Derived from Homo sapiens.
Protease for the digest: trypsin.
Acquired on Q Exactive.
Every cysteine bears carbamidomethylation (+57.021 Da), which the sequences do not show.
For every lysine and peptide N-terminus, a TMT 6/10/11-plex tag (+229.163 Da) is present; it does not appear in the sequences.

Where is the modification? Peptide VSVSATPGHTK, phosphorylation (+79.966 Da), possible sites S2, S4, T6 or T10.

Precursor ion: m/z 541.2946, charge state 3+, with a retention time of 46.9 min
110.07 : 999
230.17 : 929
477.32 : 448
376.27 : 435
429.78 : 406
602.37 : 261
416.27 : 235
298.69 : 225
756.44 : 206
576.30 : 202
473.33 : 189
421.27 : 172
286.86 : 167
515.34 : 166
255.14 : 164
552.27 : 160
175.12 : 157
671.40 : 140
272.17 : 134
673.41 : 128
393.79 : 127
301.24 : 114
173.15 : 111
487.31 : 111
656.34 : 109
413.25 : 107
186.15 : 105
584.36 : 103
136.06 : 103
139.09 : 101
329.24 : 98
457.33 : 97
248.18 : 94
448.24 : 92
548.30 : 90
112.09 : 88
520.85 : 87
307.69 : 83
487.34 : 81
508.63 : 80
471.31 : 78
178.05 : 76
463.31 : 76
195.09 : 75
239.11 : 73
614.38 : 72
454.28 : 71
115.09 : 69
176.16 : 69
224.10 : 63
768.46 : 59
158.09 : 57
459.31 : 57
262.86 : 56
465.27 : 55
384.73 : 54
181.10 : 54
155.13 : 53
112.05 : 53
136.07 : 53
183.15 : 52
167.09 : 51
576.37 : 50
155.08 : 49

With the modification on T6 there is a fit to b4+ at 602.37 and b5+ at 673.41; with it on S4 there is not. b2+ at 416.27, b3+ at 515.34 and b4+ at 602.37 can be matched with the modification on T6, but not with it on S2. When tested against y3++ at 307.69, y2+ at 477.32 and y4+ at 671.40, the placement at T6 holds and the placement at T10 does not. The peptide is VSVSAT(ph)PGHTK, with the modification on T6.

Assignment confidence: almost certain, 99%
Explained peaks: immonium H (110.07); PG internal (155.08); GH-CO internal (167.09); GH internal (195.09); cleaved tag (230.17); HT internal (239.11); y3-H2O++ (298.69); a1+ (301.24); y3++ (307.69); b1+ (329.24); y1+ (376.27); y5++ (384.73); b2+ (416.27); y2-H2O+ (459.31); y2+ (477.32); a3+ (487.34); p-H3PO4+++ (508.63); b3+ (515.34); b4-H2O+ (584.36); b4+ (602.37); y3+ (614.38); y4+ (671.40); b5+ (673.41); b6-H3PO4+ (756.44); y5+ (768.46)